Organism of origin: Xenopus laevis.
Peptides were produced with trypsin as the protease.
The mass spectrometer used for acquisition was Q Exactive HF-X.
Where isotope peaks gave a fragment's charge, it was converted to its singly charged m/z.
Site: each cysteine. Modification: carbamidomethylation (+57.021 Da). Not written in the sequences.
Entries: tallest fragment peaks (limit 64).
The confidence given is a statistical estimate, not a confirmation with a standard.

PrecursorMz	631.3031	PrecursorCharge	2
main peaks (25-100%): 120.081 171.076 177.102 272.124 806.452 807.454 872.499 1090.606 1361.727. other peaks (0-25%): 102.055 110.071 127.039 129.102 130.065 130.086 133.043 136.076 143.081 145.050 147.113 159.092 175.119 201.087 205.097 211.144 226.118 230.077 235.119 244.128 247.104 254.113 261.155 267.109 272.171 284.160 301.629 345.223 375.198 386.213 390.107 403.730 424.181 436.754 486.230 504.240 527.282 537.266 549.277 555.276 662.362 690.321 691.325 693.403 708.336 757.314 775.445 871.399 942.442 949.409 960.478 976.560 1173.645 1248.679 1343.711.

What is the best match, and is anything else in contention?
DNCPLLYNPR - secure

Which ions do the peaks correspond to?
175.119 (y1); 272.171 (y2); 386.213 (y3); 549.277 (y4); 662.362 (y5); 775.445 (y6); 872.499 (y7); 436.754 (y7++); 230.077 (b2); 390.107 (b3); 133.043 (immonium C(cam)); 136.076 (immonium Y)

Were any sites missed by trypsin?
Zero.

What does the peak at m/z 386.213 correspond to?
m/z 386.213, ion y3, the last 3 residues (NPR), charge 1+.

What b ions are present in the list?
b2 and b3.